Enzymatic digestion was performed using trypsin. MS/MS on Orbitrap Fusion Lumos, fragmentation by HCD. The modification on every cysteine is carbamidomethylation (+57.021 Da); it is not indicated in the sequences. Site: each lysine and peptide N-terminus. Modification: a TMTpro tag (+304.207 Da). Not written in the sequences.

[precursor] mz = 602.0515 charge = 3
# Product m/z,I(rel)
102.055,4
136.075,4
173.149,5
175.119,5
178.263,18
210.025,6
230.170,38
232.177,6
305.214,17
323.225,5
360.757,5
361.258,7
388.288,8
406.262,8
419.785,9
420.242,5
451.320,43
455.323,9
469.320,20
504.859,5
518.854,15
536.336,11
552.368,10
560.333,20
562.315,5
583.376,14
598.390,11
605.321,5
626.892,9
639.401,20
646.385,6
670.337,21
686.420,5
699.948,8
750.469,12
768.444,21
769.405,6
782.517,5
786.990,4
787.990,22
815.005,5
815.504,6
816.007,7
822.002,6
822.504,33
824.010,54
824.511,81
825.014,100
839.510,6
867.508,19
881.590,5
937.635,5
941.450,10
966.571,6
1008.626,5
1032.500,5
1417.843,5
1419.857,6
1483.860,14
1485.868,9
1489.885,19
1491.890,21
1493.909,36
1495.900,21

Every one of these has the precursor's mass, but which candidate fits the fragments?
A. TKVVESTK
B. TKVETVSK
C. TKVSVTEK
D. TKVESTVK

The answer is A. The number of matched b and y ions is 14 for A, 8 for B, 8 for C and 8 for D.

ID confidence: almost certain, 99%
Assigned peaks:
| m/z | ion |
|---|---|
| 451.320 | y1 |
| 552.368 | y2 |
| 639.401 | y3 |
| 768.444 | y4 |
| 867.508 | y5 |
| 966.571 | y6 |
| 699.948 | y7^2 |
| 406.262 | b1 |
| 419.785 | b2^2 |
| 937.635 | b3 |
| 469.320 | b3^2 |
| 518.854 | b4^2 |
| 583.376 | b5^2 |
| 626.892 | b6^2 |
| 102.055 | imm. E |
| 305.214 | whole tag |